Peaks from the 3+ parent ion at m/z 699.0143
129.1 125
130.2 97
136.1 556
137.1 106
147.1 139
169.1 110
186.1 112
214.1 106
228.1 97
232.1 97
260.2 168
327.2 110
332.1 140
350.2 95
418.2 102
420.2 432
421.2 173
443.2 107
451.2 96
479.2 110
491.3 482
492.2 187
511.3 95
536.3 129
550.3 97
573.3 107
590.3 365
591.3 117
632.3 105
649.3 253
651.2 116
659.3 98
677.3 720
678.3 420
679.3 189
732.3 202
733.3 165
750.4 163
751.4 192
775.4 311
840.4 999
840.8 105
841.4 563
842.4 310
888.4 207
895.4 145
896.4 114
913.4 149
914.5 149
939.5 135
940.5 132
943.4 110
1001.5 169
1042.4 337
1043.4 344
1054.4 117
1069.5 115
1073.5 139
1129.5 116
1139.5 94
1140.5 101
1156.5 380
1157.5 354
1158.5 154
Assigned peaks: 147.1: y1 | 260.2: y2 | 420.2: y3 | 491.3: y4 | 590.3: y5 | 677.3: y6 | 840.4: y7 | 939.5: y8 | 214.1: b2 | 479.2: b5 | 536.3: b6 | 649.3: b7 | 750.4: b8 | 913.4: b9 | 1042.4: b10 | 1156.5: b11 | 129.1: y1-H2O | 573.3: y5-NH3 | 659.3: y6-H2O | 632.3: b7-NH3 | 732.3: b8-H2O | 895.4: b9-H2O | 186.1: a2 | 451.2: a5 | 136.1: imm. Y | 421.2: y3 M+1 | 492.2: y4 M+1 | 591.3: y5 M+1 | 678.3: y6 M+1
Best candidate: VNAGHGLTYENVYSVAC[Carbamidomethyl]LK
Chance of being right: 0.99
Lower-ranked matches: none
PTMs: carbamidomethylation on C17; Elemental formula: C92H143N25O29S; Monoisotopic mass: 2094.0204 Da; Cleavages seen: 15 of 18

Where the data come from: Derived from Trichodesmium erythraeum IMS101. Sample conditions: strain: IMS101. The protease used was trypsin. Measured on Orbitrap Fusion. Low-resolution MS/MS; allow 0.5 m/z on fragment masses.